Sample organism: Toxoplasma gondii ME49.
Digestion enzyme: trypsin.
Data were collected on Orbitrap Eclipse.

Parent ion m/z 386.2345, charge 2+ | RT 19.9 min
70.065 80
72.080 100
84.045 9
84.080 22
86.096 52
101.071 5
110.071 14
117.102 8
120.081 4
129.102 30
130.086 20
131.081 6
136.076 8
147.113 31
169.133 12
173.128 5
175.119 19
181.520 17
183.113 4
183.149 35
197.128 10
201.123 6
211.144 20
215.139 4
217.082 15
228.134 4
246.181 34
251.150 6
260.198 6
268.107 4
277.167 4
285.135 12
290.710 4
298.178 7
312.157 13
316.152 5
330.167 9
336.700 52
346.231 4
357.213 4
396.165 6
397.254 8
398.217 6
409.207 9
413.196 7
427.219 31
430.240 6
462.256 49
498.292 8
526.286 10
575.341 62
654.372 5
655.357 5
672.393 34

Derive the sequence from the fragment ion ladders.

With m/z 386.2345 and charge 2+, the precursor has a neutral mass of 770.454 Da.

With water plus a proton (19.018) as the starting point, the y ladder from the C-terminus reads:
y1 147.113: +128.095 = K
y2 246.181: +99.068 = V
y4 462.256: +216.075 = a gap (could be D + T, or E + S, in either order)
y5 575.341: +113.085 = L/I
y6 672.393: +97.052 = P
MH+ exceeds the last y ion by 99.07, corresponding to V

Stepping through the b ions from the N-terminus, beginning from a proton (1.007):
b2 197.128: +196.121 = a gap (could be P + V, in either order)
b? 526.286: +329.158 = residues left unassigned
Beyond the last b ion, up to the whole peptide (MH+, less water): 227.17 = a gap (could be K + V, in either order)

These steps get as far as VPL(216.075 Da)VK, leaving the gaps open. I and L are not distinguished.

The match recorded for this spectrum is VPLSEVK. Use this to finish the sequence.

216.075 = SE (calculated 216.075)
The whole peptide comes to 770.454 Da, against 770.454 measured.

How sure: very high, 99%
Explained peaks: 147.113: y1, 246.181: y2, 462.256: y4, 575.341: y5, 672.393: y6, 336.700: y6^2+, 197.128: b2, 526.286: b5, 129.102: y1-H2O, 130.086: y1-NH3, 357.213: y3-H2O, 169.133: a2, 498.292: a5, 173.128: LS-CO internal, 183.113: LS-H2O internal, 183.149: PL-CO internal, 201.123: LS internal, 211.144: PL internal, 217.082: SE internal, 298.178: PLS internal, 312.157: LSE-H2O internal, 316.152: SEV internal, 330.167: LSE internal, 427.219: PLSE internal, 70.065: immonium P, 72.080: immonium V, 84.045: immonium E-H2O, 84.080: immonium K-NH3, 86.096: immonium L/I